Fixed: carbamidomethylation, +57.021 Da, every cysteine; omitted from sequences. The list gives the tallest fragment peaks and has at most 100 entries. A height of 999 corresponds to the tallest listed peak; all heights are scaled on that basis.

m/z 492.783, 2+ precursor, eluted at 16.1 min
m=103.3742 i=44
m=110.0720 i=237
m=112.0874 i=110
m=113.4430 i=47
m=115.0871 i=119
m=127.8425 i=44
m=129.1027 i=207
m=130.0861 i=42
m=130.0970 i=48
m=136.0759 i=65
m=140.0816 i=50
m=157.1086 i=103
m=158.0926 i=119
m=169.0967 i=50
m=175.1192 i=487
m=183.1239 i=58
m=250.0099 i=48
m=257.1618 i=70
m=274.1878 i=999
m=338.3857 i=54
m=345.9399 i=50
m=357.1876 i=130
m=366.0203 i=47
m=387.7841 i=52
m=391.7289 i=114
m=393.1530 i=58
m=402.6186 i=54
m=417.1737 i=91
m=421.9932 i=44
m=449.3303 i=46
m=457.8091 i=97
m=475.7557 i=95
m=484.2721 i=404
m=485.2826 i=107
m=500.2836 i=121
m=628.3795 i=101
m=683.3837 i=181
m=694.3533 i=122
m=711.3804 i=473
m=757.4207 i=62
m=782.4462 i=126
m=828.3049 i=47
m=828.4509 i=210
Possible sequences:
#1 RAEKPEVR - 99%
PTMs: none; Chemical formula: C41H73N15O13; Theoretical neutral mass: 983.5512 Da; Bond coverage: 6 of 7; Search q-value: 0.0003; Order not fixed by the main ion series: P5-E6
Ions assigned: 175.1192 -> y1 +R, 274.1878 -> y2 +V, 500.2836 -> y4 +PE, 628.3795 -> y5 +K, 757.4207 -> y6 +E, 828.4509 -> y7 +A, 357.1876 -> b3 +RAE, 485.2826 -> b4 +K, 711.3804 -> b6 +PE, 157.1086 -> y1-H2O, 158.0926 -> y1-NH3, 257.1618 -> y2-NH3, 694.3533 -> b6-NH3, 683.3837 -> a6, 484.2721 -> parent-NH3^2+, 112.0874 -> Imm-R-NH3

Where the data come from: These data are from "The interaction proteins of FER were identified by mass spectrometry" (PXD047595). The sample is from Arabidopsis thaliana. Sample conditions: genotype: FER-GFP transgenic; treatment: FER-GFP pull-down. Digest: trypsin. Peptides were fragmented with HCD and the spectra were recorded on Q Exactive Plus.